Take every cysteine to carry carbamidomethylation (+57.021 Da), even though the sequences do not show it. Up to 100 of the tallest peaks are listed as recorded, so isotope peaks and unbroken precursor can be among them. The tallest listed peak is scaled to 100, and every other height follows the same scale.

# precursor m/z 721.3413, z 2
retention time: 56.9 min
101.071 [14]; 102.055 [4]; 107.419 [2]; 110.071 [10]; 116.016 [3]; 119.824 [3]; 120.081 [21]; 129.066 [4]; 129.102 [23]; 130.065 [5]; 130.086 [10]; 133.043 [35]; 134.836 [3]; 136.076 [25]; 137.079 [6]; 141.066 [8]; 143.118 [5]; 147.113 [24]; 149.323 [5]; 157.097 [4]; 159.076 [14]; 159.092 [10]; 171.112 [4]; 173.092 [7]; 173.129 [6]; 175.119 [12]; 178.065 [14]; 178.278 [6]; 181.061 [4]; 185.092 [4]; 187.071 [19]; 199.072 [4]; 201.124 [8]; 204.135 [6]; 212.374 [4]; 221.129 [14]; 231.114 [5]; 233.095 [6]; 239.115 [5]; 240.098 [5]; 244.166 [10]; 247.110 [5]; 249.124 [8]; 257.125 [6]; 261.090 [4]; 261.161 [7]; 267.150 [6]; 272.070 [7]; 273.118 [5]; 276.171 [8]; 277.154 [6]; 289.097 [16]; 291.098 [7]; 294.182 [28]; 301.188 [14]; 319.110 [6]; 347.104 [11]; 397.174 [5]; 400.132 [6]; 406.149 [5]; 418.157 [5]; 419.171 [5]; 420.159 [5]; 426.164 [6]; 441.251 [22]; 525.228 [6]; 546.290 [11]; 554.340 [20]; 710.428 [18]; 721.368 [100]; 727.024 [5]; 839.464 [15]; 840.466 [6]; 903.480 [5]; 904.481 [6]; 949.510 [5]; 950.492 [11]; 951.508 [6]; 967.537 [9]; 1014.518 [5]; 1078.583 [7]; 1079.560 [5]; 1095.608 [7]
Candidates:
  GECQQEGVLFFK - very high, 99%
Modifications: only the fixed ones
Calculated mass: 1440.6708 Da
Precursor mass error: -1.9 ppm
Matched intensity: 41%
Taxon: Zalophus californianus
Neutral mass: 1440.668 Da
Assignments: 101.071 (immonium Q) | 102.055 (immonium E) | 120.081 (immonium F) | 129.102 (y1-H2O) | 130.086 (y1-NH3) | 133.043 (immonium C(cam)) | 147.113 (y1) | 159.076 (a2) | 187.071 (b2) | 276.171 (y2-H2O) | 277.154 (y2-NH3) | 294.182 (y2) | 319.110 (a3) | 347.104 (b3) | 441.251 (y3) | 554.340 (y4) | 710.428 (y6) | 839.464 (y7) | 840.466 (y7 isotope) | 949.510 (y8-H2O) | 950.492 (y8-NH3) | 967.537 (y8) | 1095.608 (y9)

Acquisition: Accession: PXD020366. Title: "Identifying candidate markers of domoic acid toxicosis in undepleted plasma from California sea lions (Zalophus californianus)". Derived from Zalophus californianus. Conditions of this sample: material: plasma, undepleted. The proteins had been digested by trypsin. MS used: Orbitrap Fusion Lumos.